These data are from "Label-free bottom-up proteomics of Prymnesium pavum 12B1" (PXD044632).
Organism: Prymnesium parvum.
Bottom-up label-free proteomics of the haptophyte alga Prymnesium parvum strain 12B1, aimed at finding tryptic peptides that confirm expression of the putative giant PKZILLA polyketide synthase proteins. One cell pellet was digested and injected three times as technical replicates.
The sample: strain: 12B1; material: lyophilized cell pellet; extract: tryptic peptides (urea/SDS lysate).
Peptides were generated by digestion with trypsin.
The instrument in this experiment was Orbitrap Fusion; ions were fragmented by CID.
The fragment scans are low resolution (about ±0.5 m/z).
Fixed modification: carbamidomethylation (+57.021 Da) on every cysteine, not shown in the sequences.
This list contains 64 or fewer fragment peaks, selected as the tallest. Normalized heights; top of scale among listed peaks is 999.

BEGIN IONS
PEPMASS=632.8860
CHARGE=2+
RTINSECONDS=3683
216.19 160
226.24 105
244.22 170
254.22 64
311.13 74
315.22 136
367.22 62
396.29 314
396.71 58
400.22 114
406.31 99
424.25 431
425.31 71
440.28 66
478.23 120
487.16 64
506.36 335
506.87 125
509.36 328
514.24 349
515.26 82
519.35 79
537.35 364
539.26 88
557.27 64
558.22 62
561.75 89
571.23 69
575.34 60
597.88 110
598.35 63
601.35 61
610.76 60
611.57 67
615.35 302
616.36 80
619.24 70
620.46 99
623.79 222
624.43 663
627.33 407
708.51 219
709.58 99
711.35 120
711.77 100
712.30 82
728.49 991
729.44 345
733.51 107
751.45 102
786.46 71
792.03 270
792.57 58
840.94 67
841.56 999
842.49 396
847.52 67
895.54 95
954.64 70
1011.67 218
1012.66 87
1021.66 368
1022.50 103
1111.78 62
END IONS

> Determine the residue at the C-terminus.
Residue: lysine (K).

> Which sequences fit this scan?
GPVGLITLNRPK (prob. 99%)

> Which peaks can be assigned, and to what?
244.22 (y2 +PK), 400.22 (y3 +R), 514.24 (y4 +N), 627.33 (y5 +L), 728.49 (y6 +T), 841.56 (y7 +I), 954.64 (y8 +L), 1011.67 (y9 +G), 506.36 (y9^2), 254.22 (b3 +GPV), 311.13 (b4 +G), 424.25 (b5 +L), 537.35 (b6 +I), 751.45 (b8 +TL), 1021.66 (b10 +NR), 711.35 (y6-NH3), 406.31 (b5-H2O), 519.35 (b6-H2O), 620.46 (b7-H2O), 733.51 (b8-H2O), 847.52 (b9-H2O), 396.29 (a5), 226.24 (a3 or y2-H2O), 623.79 (precursor-H2O^2), 425.31 (b5+i), 515.26 (y4+i), 729.44 (y6+i), 842.49 (y7+i), 1012.66 (y9+i), 1022.50 (b10+i)

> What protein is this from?
Enoyl-CoA hydratase (AB1Y20_017846, A0AB34JN84), residues 30 to 41.

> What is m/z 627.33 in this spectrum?
Ion y5 is the peak at m/z 627.33: the last 5 residues (LNRPK), charge 1+.

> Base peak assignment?
The ion y7 accounts for m/z 841.56: the last 7 residues (ITLNRPK), charge 1+.